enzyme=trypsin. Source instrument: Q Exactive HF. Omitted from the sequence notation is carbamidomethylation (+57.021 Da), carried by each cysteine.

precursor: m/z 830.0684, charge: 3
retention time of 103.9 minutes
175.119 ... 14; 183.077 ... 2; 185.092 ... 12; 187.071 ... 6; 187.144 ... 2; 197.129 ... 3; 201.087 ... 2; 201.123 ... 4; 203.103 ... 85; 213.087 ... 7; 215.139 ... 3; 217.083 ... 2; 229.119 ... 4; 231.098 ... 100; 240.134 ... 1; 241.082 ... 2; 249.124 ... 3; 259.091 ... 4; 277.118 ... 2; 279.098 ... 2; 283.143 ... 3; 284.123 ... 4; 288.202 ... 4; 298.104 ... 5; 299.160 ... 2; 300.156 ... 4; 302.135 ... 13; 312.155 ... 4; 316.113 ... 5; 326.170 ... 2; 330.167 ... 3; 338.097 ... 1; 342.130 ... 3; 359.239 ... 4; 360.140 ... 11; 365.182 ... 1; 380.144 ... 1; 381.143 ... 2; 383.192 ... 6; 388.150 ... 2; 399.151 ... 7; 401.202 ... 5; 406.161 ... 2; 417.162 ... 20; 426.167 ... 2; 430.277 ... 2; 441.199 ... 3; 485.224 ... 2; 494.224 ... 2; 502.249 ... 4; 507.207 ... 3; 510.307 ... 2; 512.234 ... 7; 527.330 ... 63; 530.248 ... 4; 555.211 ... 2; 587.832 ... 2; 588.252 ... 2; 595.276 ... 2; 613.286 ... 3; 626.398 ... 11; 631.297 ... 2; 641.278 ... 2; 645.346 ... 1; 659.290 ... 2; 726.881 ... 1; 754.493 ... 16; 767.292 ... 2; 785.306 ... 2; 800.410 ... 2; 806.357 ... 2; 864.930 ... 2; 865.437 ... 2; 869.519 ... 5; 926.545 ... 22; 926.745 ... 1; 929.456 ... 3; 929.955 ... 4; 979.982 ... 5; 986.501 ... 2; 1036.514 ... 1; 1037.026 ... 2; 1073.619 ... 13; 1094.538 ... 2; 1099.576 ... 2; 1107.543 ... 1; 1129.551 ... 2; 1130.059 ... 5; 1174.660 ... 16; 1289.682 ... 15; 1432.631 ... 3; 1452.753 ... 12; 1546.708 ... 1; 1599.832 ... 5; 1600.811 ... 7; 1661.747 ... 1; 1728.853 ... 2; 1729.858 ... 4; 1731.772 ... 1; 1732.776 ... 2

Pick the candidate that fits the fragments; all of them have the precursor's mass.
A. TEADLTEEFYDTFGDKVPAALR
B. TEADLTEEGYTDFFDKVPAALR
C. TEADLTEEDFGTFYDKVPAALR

A fits best. How many b and y ions match? 29 for A, 21 for B and 21 for C.

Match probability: 99%
Interpreted peaks: y1 = 175.119 | int EA-H2O = 183.077 | int AD = 187.071 | int LT-CO = 187.144 | int VP = 197.129 | int EA = 201.087 | int DL-CO = 201.123 | a2 = 203.103 | b2-H2O = 213.087 | int LT = 215.139 | int DT = 217.083 | int DL = 229.119 | b2 = 231.098 | int PAA = 240.134 | int EE-H2O = 241.082 | int TF = 249.124 | int EE = 259.091 | int EF = 277.118 | int YD = 279.098 | b3-H2O = 284.123 | y2 = 288.202 | int EAD-H2O = 298.104 | int ADL = 300.156 | b3 = 302.135 | int DLT-H2O = 312.155 | int EAD = 316.113 | int DLT = 330.167 | int TEE-H2O = 342.130 | y3 = 359.239 | int TEE = 360.140 | int YDT = 380.144 | int EEF-H2O = 388.150 | b4-H2O = 399.151 | int ADLT = 401.202 | int EEF = 406.161 | b4 = 417.162 | int FYD = 426.167 | y4 = 430.277 | a5 = 502.249 | int TEEF = 507.207 | y5-NH3 = 510.307 | b5-H2O = 512.234 | y5 = 527.330 | b5 = 530.248 | int EFYD = 555.211 | y11++ = 587.832 | b6-H2O = 613.286 | y6 = 626.398 | b6 = 631.297 | y12++ = 645.346 | y13++ = 726.881 | y7 = 754.493 | y14++ = 800.410 | y15++ = 864.930 | y15++ 13C = 865.437 | y8 = 869.519 | y9 = 926.545 | y16++ = 929.456 | y16++ 13C = 929.955 | y17++ = 979.982 | y18++ = 1036.514 | y10 = 1073.619 | y20++ = 1129.551 | y20++ 13C = 1130.059 | y11 = 1174.660 | y12 = 1289.682 | y13 = 1452.753 | y14 = 1599.832 | y15 = 1728.853 | y15 13C = 1729.858